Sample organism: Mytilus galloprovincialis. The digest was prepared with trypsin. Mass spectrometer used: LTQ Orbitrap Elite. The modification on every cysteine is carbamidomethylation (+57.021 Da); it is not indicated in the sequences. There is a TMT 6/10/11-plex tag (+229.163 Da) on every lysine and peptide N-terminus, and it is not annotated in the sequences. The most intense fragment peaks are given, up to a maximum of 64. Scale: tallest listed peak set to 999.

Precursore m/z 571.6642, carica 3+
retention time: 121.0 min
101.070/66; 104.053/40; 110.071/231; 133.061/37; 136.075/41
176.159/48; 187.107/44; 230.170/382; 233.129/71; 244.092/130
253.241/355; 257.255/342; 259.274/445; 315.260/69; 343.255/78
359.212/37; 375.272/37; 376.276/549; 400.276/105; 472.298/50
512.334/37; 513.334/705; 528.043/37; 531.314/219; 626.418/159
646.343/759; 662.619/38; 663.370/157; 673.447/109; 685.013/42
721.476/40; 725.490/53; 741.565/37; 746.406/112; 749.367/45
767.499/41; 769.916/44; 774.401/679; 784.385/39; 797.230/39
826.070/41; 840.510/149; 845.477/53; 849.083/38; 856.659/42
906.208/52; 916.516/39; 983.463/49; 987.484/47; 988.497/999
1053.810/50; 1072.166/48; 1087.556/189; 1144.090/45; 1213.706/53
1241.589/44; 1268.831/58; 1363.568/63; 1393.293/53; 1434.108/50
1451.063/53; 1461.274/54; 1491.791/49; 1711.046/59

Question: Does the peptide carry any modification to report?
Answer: The answer is no.

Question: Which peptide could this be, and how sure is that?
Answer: IGMDQVDVIHK
Confidence in the match: confident, 99%
Competing matches: none

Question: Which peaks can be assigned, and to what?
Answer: 101.070: Imm-Q | 104.053: Imm-M | 110.071: Imm-H | 230.170: tag ion | 244.092: int DQ | 315.260: a1 | 343.255: b1 | 376.276: y1 | 400.276: b2 | 513.334: y2 | 531.314: b3 | 626.418: y3 | 646.343: b4 | 725.490: y4 | 746.406: a5 | 774.401: b5 | 840.510: y5 | 988.497: b7 | 1087.556: b8

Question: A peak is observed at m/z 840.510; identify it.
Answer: At m/z 840.510 the ion is y5, which denotes the last 5 residues (DVIHK), charge 1+.

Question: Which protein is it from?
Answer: Dipeptidase (MGAL_10B022806, A0A8B6DQE9), residues 158 to 168.

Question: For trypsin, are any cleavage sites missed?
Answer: There are none.

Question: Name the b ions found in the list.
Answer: b1, b2, b3, b4, b5, b7 and b8.